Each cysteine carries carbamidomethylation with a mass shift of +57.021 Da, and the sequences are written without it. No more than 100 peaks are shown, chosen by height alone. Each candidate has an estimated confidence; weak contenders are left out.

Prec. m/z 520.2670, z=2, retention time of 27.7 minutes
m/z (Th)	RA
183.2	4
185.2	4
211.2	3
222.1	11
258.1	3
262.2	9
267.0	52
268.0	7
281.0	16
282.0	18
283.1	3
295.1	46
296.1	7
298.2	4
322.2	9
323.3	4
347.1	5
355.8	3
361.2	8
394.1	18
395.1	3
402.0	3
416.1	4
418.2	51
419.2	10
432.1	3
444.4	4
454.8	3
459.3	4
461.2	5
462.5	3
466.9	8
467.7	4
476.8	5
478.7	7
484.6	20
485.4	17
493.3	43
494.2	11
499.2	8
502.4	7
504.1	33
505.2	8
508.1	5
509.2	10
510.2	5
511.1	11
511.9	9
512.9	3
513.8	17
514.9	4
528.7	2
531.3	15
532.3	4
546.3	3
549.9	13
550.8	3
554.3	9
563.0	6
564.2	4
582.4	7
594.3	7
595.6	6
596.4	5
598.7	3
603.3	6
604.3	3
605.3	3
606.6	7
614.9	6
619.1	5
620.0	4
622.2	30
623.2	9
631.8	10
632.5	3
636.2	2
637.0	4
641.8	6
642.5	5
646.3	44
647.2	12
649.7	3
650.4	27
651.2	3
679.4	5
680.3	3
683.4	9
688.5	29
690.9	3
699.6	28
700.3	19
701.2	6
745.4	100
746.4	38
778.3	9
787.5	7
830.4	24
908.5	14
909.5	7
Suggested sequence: MYVDIGVSR (secure)
Modified residues: none
Formula: C45H74N12O14S
Monoisotopic mass: 1038.5168 Da
Share of listed intensity explained: 44%
Bond coverage: 7 of 8
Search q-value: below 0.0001
Species: Eubacterium limosum
Measured neutral mass: 1038.519 Da
What each peak is: 262.2 = y2 | 361.2 = y3 | 418.2 = y4 | 531.3 = y5 | 646.3 = y6 | 745.4 = y7 | 908.5 = y8 | 295.1 = b2 | 394.1 = b3 | 509.2 = b4 | 622.2 = b5 | 679.4 = b6 | 778.3 = b7 | 267.0 = a2 | 511.1 = prec-H2O++ | 395.1 = b3 13C | 419.2 = y4 13C | 532.3 = y5 13C | 623.2 = b5 13C | 647.2 = y6 13C | 746.4 = y7 13C | 909.5 = y8 13C

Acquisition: organism=Eubacterium limosum. Recorded for this sample: strain: ATCC 8486; genome: CP019962.1; material: cells; treatment: gamma-butyrobetaine as growth substrate; dose: 50 mM; medium: defined anaerobic low salt medium. Digest: trypsin. Instrument: Orbitrap Fusion. Fragment masses are of low resolution, good to about 0.5 m/z.